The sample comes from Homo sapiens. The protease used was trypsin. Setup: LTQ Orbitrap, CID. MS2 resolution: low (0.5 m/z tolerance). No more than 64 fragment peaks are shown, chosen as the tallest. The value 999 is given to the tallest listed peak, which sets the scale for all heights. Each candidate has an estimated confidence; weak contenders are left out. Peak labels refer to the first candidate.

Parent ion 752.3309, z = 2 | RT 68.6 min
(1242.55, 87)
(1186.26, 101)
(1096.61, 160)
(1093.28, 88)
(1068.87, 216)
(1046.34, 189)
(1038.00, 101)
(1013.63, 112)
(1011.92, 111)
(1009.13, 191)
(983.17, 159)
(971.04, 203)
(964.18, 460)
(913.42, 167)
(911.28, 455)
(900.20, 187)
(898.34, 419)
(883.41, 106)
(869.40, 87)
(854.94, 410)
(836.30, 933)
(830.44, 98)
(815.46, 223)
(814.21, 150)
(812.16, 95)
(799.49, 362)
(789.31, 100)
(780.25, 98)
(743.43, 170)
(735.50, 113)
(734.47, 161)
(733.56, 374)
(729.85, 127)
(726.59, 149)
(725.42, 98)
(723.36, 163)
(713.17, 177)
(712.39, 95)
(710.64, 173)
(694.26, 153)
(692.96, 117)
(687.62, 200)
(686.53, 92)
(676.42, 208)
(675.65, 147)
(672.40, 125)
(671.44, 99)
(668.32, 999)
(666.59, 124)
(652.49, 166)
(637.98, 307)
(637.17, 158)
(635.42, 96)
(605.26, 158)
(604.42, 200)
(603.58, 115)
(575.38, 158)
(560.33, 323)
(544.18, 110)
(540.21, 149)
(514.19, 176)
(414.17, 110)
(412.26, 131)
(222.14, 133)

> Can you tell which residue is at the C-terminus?
Phenylalanine, i.e. F.

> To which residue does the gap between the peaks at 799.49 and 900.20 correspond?
The gap equals 100.71 and corresponds to threonine (T), which has a residue mass of 101.05.

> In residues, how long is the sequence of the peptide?
A total of 13 residues.

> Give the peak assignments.
540.21 y5; 668.32 y6 +Q; 799.49 y7 +M; 900.20 y8 +T; 1096.61 y10 +PV; 604.42 b5; 836.30 b7 +TM; 964.18 b8 +Q; 1093.28 b9 +E; 743.43 precursor-H2O++

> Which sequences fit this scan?
1. FMEPVTMQESGTF, probability 98%

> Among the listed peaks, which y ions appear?
y5, y6, y7, y8 and y10.

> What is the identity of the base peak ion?
Assignment for m/z 668.32: y6, i.e. the last 6 residues (QESGTF), charge 1+.

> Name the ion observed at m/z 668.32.
m/z 668.32 is assigned as y6, that is, the last 6 residues (QESGTF), charge 1+.

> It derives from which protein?
Plexin-B2 (PLXNB2, O15031), residues 709 to 721.